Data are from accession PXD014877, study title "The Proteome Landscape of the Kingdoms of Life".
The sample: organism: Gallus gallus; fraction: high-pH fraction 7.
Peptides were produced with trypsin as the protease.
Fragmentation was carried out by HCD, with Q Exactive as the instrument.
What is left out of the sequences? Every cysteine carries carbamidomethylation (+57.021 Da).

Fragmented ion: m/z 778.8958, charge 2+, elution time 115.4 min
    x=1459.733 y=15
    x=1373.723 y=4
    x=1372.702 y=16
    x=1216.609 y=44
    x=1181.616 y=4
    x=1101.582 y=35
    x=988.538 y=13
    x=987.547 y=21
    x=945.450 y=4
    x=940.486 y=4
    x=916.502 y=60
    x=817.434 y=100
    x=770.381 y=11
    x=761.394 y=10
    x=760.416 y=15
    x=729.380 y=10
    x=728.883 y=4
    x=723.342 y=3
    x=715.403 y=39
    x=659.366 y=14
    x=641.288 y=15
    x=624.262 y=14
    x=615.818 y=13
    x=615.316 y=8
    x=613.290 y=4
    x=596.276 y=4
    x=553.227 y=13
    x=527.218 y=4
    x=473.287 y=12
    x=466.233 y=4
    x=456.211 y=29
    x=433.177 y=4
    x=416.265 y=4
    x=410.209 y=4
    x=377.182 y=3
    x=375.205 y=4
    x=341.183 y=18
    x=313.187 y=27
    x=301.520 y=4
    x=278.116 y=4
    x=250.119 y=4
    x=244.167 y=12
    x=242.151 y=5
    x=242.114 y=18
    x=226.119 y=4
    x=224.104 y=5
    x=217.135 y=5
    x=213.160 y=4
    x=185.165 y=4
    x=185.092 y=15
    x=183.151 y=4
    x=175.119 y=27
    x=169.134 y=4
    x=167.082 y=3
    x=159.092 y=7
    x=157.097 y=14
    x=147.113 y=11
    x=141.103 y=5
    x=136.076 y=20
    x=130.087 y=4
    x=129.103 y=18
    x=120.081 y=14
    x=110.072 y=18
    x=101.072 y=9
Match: PSGVDNAVGTWGGALR
Match confidence: very strong
Theoretical neutral mass: 1555.7743 Da
Error: +1.8 ppm
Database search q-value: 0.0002
Source protein: Mevalonate kinase (MVK, A0A8V0ZEQ7)
Position in protein: 211-226
Precursor neutral mass: 1555.777 Da
Peptide ends: one end was not made by the enzyme
Residues the ladder does not order: G13-L15
Ion assignments: a2+ = 157.097; immonium W = 159.092; b2-H2O+ = 167.082; y1+ = 175.119; b2+ = 185.092; b3-H2O+ = 224.104; b3+ = 242.114; int GAL = 242.151; a4+ = 313.187; b4+ = 341.183; y4+ = 416.265; b5+ = 456.211; y5+ = 473.287; b6-NH3+ = 553.227; b7-NH3+ = 624.262; b7+ = 641.288; y6+ = 659.366; y7+ = 760.416; prec-NH3++ = 770.381; y8+ = 817.434; y9+ = 916.502; y10+ = 987.547; y11+ = 1101.582; y12+ = 1216.609; y14+ = 1372.702; y15+ = 1459.733